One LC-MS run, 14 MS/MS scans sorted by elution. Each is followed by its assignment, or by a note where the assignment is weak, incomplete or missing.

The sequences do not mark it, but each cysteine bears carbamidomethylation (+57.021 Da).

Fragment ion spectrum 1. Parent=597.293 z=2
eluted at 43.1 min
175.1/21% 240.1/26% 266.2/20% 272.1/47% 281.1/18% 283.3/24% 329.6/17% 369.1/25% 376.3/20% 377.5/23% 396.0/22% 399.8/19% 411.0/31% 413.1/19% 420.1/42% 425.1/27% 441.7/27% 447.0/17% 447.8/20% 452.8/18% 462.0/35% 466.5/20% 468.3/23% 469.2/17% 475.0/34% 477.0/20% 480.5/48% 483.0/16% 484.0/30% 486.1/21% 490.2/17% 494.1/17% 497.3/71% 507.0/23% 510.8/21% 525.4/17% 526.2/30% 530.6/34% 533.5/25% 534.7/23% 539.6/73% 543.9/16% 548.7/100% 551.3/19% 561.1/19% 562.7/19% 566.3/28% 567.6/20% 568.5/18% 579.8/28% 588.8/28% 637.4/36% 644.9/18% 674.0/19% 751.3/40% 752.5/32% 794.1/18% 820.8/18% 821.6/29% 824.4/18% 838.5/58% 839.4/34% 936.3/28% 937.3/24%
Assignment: GSISNAS[Phospho]PKPR
Assignment confidence: secure, 98%
Other candidates: none found
Theoretical neutral mass: 1192.5602 Da
Backbone bonds with an ion: 5 of 10
Order not fixed by the main ion series: G1-S2, S4-S7, P8-K9
Peak identities: y1 175.1, y2 272.1, y4 497.3, y8 936.3, y9(2+) 525.4, y5-98 566.3, y6-98 637.4, y7-98 751.3, y8-98 838.5, b3-18 240.1, b9-98 824.4, parent-98(2+) 548.7, y8-98 iso1 839.4

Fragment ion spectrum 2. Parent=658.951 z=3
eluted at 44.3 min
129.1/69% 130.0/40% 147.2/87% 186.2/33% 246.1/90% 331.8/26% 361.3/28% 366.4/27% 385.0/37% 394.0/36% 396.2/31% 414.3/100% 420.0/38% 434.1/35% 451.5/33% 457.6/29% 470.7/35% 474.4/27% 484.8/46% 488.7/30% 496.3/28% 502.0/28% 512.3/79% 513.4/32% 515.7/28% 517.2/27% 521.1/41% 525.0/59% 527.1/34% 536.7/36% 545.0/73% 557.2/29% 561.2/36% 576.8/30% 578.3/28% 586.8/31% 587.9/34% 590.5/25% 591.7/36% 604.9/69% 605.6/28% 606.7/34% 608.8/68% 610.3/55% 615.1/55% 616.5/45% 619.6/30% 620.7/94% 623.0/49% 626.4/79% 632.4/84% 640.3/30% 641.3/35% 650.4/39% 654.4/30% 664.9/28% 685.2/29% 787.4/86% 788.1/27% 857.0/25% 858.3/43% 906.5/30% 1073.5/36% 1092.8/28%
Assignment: ERTSS[Phospho]FNNTAHETGSEK
Assignment confidence: uncertain, 55%
Other candidates: ERTS[Phospho]SFNNTAHETGSEK - outside chance, 25%; ERT[Phospho]SSFNNTAHETGSEK - outside chance, 15%
Peak identities (best match): y1 147.2, y4 420.0, y5 521.1, y6 650.4, y7 787.4, y8 858.3, y10 1073.5, b4 474.4, b5 641.3, b6 788.1, y1-18 129.1, parent-98(3+) 626.4

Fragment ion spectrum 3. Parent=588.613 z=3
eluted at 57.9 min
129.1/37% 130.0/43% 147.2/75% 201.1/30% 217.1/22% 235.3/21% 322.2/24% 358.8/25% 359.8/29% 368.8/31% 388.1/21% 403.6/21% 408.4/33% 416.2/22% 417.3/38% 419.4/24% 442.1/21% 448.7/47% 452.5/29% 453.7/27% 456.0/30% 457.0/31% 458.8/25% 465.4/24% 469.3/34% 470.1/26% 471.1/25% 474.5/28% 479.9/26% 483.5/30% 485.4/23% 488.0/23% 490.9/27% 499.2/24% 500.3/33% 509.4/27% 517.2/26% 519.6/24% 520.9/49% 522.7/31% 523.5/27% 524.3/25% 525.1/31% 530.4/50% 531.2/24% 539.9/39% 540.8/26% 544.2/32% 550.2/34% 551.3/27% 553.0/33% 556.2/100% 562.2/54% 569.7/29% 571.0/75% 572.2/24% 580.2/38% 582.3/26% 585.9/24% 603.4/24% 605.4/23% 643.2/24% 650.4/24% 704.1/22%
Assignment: RRSSNYS[Phospho]LDGSNSLK
Assignment confidence: uncertain, 45%
Other candidates: RRSS[Phospho]NYSLDGSNSLK - outside chance, 20%; RRS[Phospho]SNYSLDGSNSLK - outside chance, 20%; RRSSNY[Phospho]SLDGSNSLK - outside chance, 5%
Peak identities (best match): y1 147.2, y6 605.4, y10(2+) 582.3, b8(2+) 522.7, b9(2+) 580.2, b11-98(2+) 603.4, b13-98(2+) 704.1, a1 or y1-18 129.1, y8(2+) or b7-98(2+) 417.3, parent-98(3+) 556.2

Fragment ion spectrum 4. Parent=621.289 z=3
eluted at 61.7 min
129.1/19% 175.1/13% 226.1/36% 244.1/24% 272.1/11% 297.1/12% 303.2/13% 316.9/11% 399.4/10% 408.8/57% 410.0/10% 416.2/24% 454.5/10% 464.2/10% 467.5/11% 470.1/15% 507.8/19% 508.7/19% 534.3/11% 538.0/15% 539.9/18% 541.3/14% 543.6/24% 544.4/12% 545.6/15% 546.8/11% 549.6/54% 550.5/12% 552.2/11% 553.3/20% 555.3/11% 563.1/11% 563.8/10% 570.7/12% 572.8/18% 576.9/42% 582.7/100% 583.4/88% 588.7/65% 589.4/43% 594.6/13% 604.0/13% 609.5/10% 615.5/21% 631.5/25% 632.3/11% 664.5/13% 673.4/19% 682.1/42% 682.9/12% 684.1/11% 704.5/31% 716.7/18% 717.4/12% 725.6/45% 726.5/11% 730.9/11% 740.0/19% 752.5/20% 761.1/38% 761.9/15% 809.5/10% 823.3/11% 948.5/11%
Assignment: ENASTYGRS[Phospho]PSGFRPR
Assignment confidence: probable, 90%
Other candidates: ENASTYGRSPS[Phospho]GFRPR - outside chance, 5%
Theoretical neutral mass: 1860.8268 Da
Backbone bonds with an ion: 5 of 15
Order not fixed by the main ion series: E1-N2, A3-S4, T5-S9, P10-R14
Peak identities (best match): y1 175.1, y2 272.1, y7(2+) 408.8, y12(2+) 730.9, b2 244.1, y11-98(2+) 631.5, y12-98(2+) 682.1, y13-98(2+) 725.6, y14-98(2+) 761.1, b2-18 226.1, b3-18 297.1, b9-98 948.5, parent-98(3+) 588.7

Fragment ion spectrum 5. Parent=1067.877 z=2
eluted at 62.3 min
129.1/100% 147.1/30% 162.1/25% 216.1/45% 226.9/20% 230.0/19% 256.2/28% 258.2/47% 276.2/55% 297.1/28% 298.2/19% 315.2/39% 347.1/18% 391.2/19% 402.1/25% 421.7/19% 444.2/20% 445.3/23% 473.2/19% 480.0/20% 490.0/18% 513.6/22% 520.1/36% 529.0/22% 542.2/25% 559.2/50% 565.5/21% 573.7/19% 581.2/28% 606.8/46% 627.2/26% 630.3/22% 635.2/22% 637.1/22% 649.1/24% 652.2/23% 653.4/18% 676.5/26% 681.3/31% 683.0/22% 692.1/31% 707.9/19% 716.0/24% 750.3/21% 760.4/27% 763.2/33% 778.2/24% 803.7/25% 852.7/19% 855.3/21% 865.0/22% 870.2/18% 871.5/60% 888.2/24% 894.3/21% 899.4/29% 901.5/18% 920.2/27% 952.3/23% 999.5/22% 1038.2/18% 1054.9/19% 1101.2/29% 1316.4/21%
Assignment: SKVEDAEY[Phospho]ESS[Phospho]DDEDEK
Assignment confidence: uncertain, 55%
Other candidates: SKVEDAEY[Phospho]ES[Phospho]SDDEDEK - outside chance, 35%; SKVEDAEYES[Phospho]S[Phospho]DDEDEK - outside chance, 10%
Peak identities (best match): y1 147.1, y2 276.2, y3 391.2, y4 520.1, y5 635.2, y6 750.3, b2 216.1, b3 315.2, b4 444.2, b5 559.2, b6 630.3, y1-18 129.1, b3-18 297.1, b5-17 542.2

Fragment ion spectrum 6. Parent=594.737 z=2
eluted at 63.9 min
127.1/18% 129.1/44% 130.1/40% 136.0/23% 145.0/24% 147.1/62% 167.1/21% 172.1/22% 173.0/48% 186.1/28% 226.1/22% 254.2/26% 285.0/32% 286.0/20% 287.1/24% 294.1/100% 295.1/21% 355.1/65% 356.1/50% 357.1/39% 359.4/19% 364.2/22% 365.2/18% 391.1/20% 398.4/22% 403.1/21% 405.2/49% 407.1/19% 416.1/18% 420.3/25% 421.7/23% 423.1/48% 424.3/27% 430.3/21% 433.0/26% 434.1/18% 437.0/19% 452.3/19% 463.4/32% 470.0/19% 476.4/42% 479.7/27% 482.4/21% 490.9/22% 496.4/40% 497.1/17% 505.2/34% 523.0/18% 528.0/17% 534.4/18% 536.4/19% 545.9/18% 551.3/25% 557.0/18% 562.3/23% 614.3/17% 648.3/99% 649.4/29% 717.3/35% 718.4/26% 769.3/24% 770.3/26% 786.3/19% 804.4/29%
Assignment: DGNSS[Phospho]PQEFK
Assignment confidence: probable, 90%
Other candidates: DGNS[Phospho]SPQEFK - outside chance, 10%
Theoretical neutral mass: 1187.4496 Da
Backbone bonds with an ion: 7 of 9
Order not fixed by the main ion series: D1-G2, S4-S5
Peak identities (best match): y1 147.1, y2 294.1, y3 423.1, y4 551.3, y5 648.3, b2 173.0, b3 287.1, y1-18 129.1, y6-98 717.3, y7-98 804.4, b5-18 523.0, a2 145.0, parent-98(2+) 545.9, y5 iso1 649.4

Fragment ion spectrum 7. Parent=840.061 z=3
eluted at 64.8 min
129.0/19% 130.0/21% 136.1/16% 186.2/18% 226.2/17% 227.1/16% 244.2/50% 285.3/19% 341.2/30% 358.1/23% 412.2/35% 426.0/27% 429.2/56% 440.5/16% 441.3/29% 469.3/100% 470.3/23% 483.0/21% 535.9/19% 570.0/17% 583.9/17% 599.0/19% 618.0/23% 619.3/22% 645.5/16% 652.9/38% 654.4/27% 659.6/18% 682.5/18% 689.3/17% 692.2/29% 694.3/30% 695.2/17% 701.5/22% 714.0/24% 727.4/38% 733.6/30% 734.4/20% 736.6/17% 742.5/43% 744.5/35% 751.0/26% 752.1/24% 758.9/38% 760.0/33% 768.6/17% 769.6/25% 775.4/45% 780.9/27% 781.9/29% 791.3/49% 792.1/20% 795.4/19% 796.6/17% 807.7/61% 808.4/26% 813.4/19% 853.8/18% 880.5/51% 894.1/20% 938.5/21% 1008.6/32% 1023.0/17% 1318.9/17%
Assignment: NENAVSTDTST[Phospho]PAAAGAPEGKPPQK
Assignment confidence: favoured, 80%
Other candidates: NENAVSTDTS[Phospho]TPAAAGAPEGKPPQK - outside chance, 10%
Peak identities (best match): y4 469.3, y6 654.4, y8 880.5, y10 1008.6, b2 244.2, b3 358.1, b4 429.2, y15-98(2+) 701.5, b2-18 226.2, b3-17 341.2, b4-17 412.2, b8-18 813.4, b16-18(2+) 775.4, parent-98(3+) 807.7, y4 iso1 470.3

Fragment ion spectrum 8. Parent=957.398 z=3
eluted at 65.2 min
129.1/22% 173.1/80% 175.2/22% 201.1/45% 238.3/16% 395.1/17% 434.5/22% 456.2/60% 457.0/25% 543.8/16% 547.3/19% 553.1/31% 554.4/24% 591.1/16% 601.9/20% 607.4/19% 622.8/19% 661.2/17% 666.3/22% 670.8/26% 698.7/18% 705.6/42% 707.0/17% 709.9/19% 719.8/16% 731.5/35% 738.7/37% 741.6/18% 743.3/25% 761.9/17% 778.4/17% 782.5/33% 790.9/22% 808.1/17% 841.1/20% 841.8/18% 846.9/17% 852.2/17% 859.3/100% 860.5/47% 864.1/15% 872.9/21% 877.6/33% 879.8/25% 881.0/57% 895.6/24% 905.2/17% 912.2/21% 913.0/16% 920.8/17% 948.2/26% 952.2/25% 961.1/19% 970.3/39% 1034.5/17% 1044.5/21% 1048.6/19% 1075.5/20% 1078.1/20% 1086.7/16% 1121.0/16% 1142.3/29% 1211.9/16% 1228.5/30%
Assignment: SLSS[Phospho]QSFDNETSPAHPRS[Phospho]PNDHGSR
Assignment confidence: outside chance, 25%
Other candidates: SLS[Phospho]SQSFDNETSPAHPRS[Phospho]PNDHGSR - outside chance, 25%; SLSSQS[Phospho]FDNETSPAHPRS[Phospho]PNDHGSR - outside chance, 15%; SLSS[Phospho]QSFDNETS[Phospho]PAHPRSPNDHGSR - outside chance, 5%
Peak identities (best match): y1 175.2, y4 456.2, y7 782.5, y10(2+) 601.9, y17(2+) 970.3, b2 201.1, y16-98(2+) 864.1, b19-98(2+) 1044.5, a2 173.1, y13-98(2+) or y12(2+) 705.6, y4 iso1 457.0

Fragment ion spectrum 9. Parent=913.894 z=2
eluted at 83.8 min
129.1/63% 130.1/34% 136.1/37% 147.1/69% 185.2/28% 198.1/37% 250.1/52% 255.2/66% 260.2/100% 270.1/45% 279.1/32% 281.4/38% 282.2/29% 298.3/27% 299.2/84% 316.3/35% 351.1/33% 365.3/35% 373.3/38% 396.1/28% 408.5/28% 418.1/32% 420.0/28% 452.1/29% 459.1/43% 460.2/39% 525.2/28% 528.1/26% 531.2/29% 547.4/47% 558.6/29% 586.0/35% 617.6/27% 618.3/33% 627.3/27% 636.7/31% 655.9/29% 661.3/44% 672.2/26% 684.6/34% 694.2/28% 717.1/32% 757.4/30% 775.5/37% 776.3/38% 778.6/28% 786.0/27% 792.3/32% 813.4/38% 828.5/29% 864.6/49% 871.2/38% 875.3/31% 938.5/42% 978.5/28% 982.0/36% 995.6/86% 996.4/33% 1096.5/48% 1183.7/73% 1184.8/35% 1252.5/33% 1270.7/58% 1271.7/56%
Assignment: S[Phospho]QTCSSTGYNNSSILK
Assignment confidence: favoured, 75%
Other candidates: SQT[Phospho]CSSTGYNNSSILK - outside chance, 20%
Peak identities (best match): y1 147.1, y2 260.2, y3 373.3, y5 547.4, y6 661.3, y7 775.5, y8 938.5, y9 995.6, y10 1096.5, y11 1183.7, y12 1270.7, y1-18 129.1, y9-17 978.5, b2-98 198.1, b2-17 279.1, b3-98 299.2, y7-18 or y14-18(2+) 757.4, parent-98(2+) 864.6, Y immonium 136.1, y9 iso1 996.4, y11 iso1 1184.8, y12 iso1 1271.7

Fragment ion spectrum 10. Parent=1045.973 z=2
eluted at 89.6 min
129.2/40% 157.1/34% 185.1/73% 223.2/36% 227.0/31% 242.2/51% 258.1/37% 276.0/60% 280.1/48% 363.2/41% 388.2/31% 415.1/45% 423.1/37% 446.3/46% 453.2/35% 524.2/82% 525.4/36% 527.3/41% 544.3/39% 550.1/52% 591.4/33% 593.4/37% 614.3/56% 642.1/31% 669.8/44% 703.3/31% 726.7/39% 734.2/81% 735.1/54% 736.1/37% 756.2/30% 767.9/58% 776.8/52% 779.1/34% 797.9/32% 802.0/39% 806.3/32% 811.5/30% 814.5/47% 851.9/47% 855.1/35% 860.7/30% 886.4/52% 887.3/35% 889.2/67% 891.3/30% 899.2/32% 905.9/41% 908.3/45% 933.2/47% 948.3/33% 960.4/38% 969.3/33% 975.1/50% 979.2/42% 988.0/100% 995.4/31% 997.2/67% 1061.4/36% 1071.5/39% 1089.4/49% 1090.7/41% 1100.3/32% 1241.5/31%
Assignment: KGDEESGADTVTS[Phospho]PITFEK
Assignment confidence: probable, 85%
Other candidates: none found
Theoretical neutral mass: 2089.9093 Da
Backbone bonds with an ion: 7 of 18
Order not fixed by the main ion series: K1-G7, A8-D9, T10-V11, T12-S13, P14-I15, E18-K19
Peak identities: y2 276.0, y3 423.1, y4 524.2, y6 734.2, b7 703.3, b9 889.2, b11 1089.4, b8-18 756.2, parent-98(2+) 997.2

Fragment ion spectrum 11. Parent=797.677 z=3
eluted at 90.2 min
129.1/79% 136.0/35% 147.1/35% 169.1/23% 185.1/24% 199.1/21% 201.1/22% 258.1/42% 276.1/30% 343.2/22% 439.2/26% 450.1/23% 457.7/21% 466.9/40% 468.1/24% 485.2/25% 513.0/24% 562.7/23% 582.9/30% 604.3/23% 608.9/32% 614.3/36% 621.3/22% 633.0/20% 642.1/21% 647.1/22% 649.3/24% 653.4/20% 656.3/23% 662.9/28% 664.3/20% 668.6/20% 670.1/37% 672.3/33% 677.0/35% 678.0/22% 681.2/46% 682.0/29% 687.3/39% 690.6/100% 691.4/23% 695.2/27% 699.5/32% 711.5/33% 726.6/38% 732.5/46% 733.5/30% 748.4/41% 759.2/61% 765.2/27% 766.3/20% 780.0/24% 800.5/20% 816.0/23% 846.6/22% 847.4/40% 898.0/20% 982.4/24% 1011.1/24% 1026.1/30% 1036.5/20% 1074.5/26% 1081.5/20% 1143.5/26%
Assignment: KGES[Phospho]T[Phospho]PPHPPENLSSSFYEK
Assignment confidence: outside chance, 25%
Other candidates: KGEST[Phospho]PPHPPENLSS[Phospho]SFYEK - outside chance, 20%; KGEST[Phospho]PPHPPENLS[Phospho]SSFYEK - outside chance, 10%; KGEST[Phospho]PPHPPENLSSS[Phospho]FYEK - outside chance, 10%
Peak identities (best match): y1 147.1, y2 276.1, y3 439.2, y7 847.4, y9 1074.5, y12(2+) 699.5, y1-18 129.1, y5-17 656.3, b2-17 169.1, parent-98(3+) 765.2, Y immonium 136.0

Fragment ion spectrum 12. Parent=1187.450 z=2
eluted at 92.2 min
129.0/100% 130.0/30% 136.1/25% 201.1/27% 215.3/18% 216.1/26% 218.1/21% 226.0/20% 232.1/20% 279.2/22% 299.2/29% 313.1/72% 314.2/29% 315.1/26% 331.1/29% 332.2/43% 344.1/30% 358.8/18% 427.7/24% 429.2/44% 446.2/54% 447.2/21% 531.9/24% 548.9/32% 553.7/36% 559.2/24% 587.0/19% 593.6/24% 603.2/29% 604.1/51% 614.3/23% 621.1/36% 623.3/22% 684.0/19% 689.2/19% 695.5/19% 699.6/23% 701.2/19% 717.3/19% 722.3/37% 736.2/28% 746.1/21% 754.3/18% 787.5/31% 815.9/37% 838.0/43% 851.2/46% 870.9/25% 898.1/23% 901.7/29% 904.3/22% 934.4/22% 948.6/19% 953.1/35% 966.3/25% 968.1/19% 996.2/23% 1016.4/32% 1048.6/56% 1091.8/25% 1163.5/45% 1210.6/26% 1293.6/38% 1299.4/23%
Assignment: SKDDIYDFEDNT[Phospho]DDECNAK
Assignment confidence: secure, 98%
Other candidates: none found
Theoretical neutral mass: 2372.8628 Da
Backbone bonds with an ion: 10 of 18
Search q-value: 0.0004
Order not fixed by the main ion series: S1-K2, D7-T12, E15-C16, A18-K19
Peak identities: y2 218.1, y3 332.2, y5 621.1, y6 736.2, y7 851.2, b2 216.1, b3 331.1, b4 446.2, b5 559.2, b6 722.3, y1-18 129.0, y2-17 201.1, y5-18 603.2, y5-17 604.1, y8-98 934.4, y10-98 1163.5, b3-18 313.1, b4-17 429.2, b8-18 966.3, Y immonium 136.1, b4 iso1 447.2

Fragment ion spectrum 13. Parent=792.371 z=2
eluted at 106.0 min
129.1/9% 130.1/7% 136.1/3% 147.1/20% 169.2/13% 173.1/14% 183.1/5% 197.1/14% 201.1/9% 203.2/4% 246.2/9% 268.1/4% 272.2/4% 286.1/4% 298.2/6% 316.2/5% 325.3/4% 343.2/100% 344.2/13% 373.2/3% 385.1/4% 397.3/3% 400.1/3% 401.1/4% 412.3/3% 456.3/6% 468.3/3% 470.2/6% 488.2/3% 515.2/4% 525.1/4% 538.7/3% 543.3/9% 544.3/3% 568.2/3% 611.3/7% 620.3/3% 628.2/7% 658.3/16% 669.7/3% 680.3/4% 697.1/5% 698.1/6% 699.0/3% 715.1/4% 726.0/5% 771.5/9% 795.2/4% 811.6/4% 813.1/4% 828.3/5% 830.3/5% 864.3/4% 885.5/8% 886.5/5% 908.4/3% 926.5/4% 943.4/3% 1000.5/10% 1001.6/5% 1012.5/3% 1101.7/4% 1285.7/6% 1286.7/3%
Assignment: LSDS[Phospho]TDNLDSIPVK
Assignment confidence: probable, 85%
Other candidates: LS[Phospho]DSTDNLDSIPVK - outside chance, 5%; LSDST[Phospho]DNLDSIPVK - outside chance, 5%
Theoretical neutral mass: 1582.7127 Da
Backbone bonds with an ion: 12 of 13
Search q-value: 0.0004
Order not fixed by the main ion series: L1-S2
Peak identities (best match): y1 147.1, y2 246.2, y3 343.2, y4 456.3, y5 543.3, y6 658.3, y7 771.5, y8 885.5, y9 1000.5, y10 1101.7, b2 201.1, b3 316.2, b7 813.1, b8 926.5, y1-18 129.1, y3-18 325.3, y12-98 1285.7, b2-18 183.1, b3-18 298.2, b4-98 385.1, b7-98 715.1, b7-18 795.2, b8-98 828.3, b8-18 908.4, b9-98 943.4, a2 173.1, y5 iso1 544.3, y8 iso1 886.5, y9 iso1 1001.6, y12-98 iso1 1286.7

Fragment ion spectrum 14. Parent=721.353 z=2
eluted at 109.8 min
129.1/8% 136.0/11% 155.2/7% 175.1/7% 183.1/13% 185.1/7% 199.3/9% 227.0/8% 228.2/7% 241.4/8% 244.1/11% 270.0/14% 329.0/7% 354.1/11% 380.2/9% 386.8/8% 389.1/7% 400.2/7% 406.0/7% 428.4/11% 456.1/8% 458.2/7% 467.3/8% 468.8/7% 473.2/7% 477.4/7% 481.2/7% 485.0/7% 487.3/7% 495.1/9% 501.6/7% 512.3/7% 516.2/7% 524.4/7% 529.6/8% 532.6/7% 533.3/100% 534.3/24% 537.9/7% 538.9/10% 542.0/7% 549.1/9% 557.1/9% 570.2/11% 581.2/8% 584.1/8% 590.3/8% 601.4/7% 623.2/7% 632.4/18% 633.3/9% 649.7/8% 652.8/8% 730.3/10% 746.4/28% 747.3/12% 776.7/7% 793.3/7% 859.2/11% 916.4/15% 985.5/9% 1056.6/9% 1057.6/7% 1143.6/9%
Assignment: LSSAS[Phospho]GLNVPGGFR
Assignment confidence: favoured, 65%
Other candidates: LS[Phospho]SASGLNVPGGFR - outside chance, 20%; LSS[Phospho]ASGLNVPGGFR - outside chance, 10%
Peak identities (best match): y1 175.1, y5 533.3, y6 632.4, y7 746.4, y9 916.4, y5-17 516.2, y10-98 985.5, y11-98 1056.6, y12-98 1143.6, b2-18 183.1, b3-18 270.0, b8-17 793.3, y5 iso1 534.3, y6 iso1 633.3, y7 iso1 747.3, y11-98 iso1 1057.6

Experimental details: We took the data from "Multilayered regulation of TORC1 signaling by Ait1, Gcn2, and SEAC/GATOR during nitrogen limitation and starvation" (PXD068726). The sample is from Saccharomyces cerevisiae. Proteins reduced/alkylated (TCEP, iodoacetamide), digested with LysC then trypsin, C18 desalted, phosphopeptides enriched with Ti(IV)-IMAC (flow-through kept for total protein); label-free LC-MS/MS on Orbitrap Fusion Lumos. The sample was digested using trypsin. Acquisition instrument: Orbitrap Fusion Lumos. Fragment masses are of low resolution, good to about 0.5 m/z.